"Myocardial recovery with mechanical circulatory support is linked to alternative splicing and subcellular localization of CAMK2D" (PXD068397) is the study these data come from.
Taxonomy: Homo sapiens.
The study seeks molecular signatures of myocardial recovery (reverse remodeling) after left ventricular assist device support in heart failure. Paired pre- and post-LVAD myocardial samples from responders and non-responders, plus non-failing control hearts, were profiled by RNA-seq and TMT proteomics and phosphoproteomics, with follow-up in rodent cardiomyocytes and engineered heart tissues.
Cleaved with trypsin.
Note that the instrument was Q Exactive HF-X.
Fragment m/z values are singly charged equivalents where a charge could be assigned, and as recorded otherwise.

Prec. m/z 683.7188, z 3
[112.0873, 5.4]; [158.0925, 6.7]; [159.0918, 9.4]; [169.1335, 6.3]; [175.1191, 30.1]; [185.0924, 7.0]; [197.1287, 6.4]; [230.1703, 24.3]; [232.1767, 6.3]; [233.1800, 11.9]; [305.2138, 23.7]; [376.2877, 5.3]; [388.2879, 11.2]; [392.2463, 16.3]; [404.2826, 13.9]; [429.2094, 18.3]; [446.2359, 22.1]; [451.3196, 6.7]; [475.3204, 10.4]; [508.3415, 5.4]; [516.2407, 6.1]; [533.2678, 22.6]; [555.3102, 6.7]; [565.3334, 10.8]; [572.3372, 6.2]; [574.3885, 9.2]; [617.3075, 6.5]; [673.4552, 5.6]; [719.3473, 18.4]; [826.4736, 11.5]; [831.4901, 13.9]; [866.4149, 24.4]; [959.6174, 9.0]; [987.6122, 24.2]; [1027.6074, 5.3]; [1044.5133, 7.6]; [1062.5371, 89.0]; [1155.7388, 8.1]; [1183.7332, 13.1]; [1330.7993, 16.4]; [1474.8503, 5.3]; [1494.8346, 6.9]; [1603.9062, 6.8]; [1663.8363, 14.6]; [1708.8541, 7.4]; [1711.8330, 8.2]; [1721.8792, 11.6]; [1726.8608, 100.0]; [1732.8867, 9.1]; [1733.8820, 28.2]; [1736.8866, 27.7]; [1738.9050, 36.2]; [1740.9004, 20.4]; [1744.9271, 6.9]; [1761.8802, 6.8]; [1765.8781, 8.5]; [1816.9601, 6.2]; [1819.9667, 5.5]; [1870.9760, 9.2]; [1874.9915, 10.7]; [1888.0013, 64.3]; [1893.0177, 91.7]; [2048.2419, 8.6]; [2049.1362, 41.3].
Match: (tmtpro)-SYK(tmtpro)PVFWSPSSR (99%)
Formula: C84[13C]14H147N19[15N]4O24
Error: +0.3 ppm
Bonds covered: 8 of 11
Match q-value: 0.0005
Order taken from the database: P4-V5, P9-S11
Interpreted peaks:
Imm-R-NH3: 112.0873
y1-NH3: 158.0925
Imm-W: 159.0918
y1: 175.1191
intact tag: 305.2138
b1: 392.2463
y4-NH3: 429.2094
y4: 446.2359
y5-NH3: 516.2407
y5: 533.2678
b2: 555.3102
internal PVFWS: 617.3075
y6: 719.3473
y7: 866.4149
a3: 959.6174
b3: 987.6122
y9: 1062.5371
a5: 1155.7388
b5: 1183.7332
b6: 1330.7993
y10: 1494.8346
b8: 1603.9062
precursor: 2049.1362